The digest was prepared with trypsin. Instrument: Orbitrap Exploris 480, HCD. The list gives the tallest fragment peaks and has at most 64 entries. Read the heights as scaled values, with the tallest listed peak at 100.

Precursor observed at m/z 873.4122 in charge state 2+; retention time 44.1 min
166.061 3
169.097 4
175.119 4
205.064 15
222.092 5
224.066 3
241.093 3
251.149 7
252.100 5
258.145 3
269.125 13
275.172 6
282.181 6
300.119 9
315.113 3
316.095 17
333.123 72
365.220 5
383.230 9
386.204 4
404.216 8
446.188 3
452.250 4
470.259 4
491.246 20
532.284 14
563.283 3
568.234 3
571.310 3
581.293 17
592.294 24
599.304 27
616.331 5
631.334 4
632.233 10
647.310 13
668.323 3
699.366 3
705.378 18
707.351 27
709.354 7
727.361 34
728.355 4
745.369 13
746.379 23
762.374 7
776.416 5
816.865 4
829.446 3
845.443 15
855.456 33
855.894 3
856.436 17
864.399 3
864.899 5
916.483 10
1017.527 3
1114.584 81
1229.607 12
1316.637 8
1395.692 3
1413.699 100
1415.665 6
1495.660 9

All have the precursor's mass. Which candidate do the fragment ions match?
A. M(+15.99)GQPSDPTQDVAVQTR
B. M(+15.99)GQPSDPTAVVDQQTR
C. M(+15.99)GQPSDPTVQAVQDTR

B
Per candidate, the matched b and y ions number 11 for A, 15 for B and 11 for C.

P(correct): 99%
Interpreted peaks: y1 175.119 | b2 205.064 | b3-CH4SO 269.125 | int PSD 300.119 | b3-H2O 315.113 | b3-NH3 316.095 | b3 333.123 | y4 532.284 | b6-CH4SO 568.234 | b6 632.233 | y5 647.310 | y13++ 707.351 | y6 746.379 | y14-H2O++ 762.374 | y7 845.443 | parent-H2O++ 864.399 | parent-NH3++ 864.899 | y8 916.483 | y9 1017.527 | y10 1114.584 | y11 1229.607 | y12 1316.637 | y13-H2O 1395.692 | y13 1413.699